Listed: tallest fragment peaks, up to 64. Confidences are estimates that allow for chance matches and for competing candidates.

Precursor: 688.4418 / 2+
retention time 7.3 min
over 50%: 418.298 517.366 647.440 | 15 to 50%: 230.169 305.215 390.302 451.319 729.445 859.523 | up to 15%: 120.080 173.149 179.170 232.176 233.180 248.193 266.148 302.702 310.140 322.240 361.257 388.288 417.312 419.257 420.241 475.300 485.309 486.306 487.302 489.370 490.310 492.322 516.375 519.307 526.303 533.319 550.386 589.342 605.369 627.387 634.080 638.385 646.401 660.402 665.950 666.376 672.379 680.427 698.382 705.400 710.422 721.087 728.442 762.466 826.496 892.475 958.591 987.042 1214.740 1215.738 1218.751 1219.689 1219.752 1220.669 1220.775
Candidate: (tmtpro)-LVPDPVK(tmtpro)
ID confidence: high
Mods: a TMTpro tag on the N-terminus and a TMTpro tag on K7 | Formula: C52[13C]14H112N10[15N]4O16 | Calculated mass: 1374.8732 Da | Precursor error: -3.0 ppm | Share of listed intensity explained: 72% | Backbone bonds with an ion: 6 of 6 | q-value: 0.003 | Source protein: Plexin-C1 (PLXNC1, O60486) | Location: 429-435
Labelled peaks: cleaved tag (305.215) | int. PDP (310.140) | a1 (390.302) | b1 (418.298) | y1 (451.319) | a2 (489.370) | b2 (517.366) | y2 (550.386) | y3 (647.440) | b4 (729.445) | y4 (762.466) | b5 (826.496) | y5 (859.523) | y6 (958.591)

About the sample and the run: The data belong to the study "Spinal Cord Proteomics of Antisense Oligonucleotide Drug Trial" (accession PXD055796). This sample is of Homo sapiens origin. For digestion, trypsin was used. Note that the data were acquired on Orbitrap Astral with HCD fragmentation.